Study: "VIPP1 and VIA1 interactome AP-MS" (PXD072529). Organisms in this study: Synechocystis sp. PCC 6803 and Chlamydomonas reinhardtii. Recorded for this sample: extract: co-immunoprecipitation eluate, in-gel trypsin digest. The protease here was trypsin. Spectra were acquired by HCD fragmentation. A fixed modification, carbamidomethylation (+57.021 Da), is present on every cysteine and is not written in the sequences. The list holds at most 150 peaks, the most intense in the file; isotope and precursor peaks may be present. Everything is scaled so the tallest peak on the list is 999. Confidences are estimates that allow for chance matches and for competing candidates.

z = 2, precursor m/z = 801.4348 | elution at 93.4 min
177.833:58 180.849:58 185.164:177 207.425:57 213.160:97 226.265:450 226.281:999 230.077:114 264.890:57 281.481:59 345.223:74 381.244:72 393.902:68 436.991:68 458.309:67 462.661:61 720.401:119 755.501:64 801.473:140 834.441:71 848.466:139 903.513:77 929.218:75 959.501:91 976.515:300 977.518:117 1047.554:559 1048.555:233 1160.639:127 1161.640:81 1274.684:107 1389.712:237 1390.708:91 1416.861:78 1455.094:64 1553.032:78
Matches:
#1 LVDNLAQQFDIVAR 99%
Mods: none
Formula: C71H116N20O22
Bond coverage: 9 of 13
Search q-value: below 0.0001
Source protein: Adenylosuccinate synthetase, chloroplastic (PURA, A8IW34)
Position in protein: 51-64
Organism: Chlamydomonas reinhardtii
Neutral mass: 1600.855 Da
Order taken from the database: L1-V2, F9-D10, V12-R14
Marked peaks:
mz,ion
185.164,a_2
213.160,b_2
230.077,int. DN
345.223,y_3
458.309,y_4
720.401,y_6
848.466,y_7
959.501,y_8-NH3
976.515,y_8
977.518,y_8 iso1
1047.554,y_9
1048.555,y_9 iso1
1160.639,y_10
1161.640,y_10 iso1
1274.684,y_11
1389.712,y_12
1390.708,y_12 iso1